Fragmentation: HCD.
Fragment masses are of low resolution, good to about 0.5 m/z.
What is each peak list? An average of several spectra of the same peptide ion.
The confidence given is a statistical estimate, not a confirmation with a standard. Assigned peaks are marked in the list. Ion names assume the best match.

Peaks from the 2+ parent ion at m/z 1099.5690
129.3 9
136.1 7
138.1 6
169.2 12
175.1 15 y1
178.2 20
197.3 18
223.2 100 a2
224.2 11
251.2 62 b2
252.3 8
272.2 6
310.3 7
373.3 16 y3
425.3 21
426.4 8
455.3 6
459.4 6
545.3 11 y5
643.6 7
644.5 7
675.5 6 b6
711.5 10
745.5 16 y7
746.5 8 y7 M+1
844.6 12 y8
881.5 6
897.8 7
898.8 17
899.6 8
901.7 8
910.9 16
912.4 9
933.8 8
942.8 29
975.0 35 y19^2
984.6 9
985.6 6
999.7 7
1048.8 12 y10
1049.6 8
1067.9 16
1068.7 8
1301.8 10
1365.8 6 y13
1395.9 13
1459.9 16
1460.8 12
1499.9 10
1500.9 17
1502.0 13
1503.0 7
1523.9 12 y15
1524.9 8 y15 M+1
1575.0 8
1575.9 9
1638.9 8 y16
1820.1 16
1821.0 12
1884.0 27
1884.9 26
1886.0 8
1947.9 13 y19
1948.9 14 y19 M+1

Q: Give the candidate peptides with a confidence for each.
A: HIPVIDGTGM(+15.99)LGM(+15.99)VSIGDVVR
Confidence: confident, 99%

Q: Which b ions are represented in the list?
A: b2 and b6.

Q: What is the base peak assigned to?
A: At m/z 223.2: a2, corresponding to the first 2 residues (HI), charge 1+, minus CO.